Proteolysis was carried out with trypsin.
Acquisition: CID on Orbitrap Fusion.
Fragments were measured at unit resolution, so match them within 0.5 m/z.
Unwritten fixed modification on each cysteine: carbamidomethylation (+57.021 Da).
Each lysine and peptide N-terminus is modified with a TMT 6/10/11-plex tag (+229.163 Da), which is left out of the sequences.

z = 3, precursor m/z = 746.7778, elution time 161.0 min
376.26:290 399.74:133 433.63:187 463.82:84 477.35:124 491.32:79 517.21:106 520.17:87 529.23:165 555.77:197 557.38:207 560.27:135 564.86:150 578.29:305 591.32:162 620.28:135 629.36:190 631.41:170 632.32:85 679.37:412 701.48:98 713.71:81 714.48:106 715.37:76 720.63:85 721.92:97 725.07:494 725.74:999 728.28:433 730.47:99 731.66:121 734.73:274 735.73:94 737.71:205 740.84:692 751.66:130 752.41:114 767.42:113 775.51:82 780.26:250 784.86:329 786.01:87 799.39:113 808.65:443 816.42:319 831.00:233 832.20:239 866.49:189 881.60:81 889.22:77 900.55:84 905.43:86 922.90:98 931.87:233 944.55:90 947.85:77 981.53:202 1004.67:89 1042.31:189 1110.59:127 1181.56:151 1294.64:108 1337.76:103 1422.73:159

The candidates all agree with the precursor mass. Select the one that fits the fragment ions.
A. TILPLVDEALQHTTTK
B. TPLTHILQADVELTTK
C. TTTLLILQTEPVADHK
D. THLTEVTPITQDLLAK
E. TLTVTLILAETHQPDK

TILPLVDEALQHTTTK, candidate A. Matched fragment ions of the b and y series: 21 for A, 8 for B, 4 for C, 5 for D and 5 for E.

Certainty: 99%
Peak assignments:
p-18(3+)	740.84
y4	679.37
y5	816.42
y3	578.29
y1	376.26
b12(2+)	780.26
b13(2+)	831.00
b15(2+)	931.87
b3	557.38
b7	981.53
b8(2+) or y8-18(2+)	555.77
y9(2+)	629.36
b6	866.49
b9(2+)	591.32
b11	1422.73
b9	1181.56
y8(2+)	564.86
y3-18	560.27
b8	1110.59
y2	477.35
y5-17	799.39
b5	767.42
b10	1294.64
y6	944.55
b14(2+)	881.60
y14-18(2+)	889.22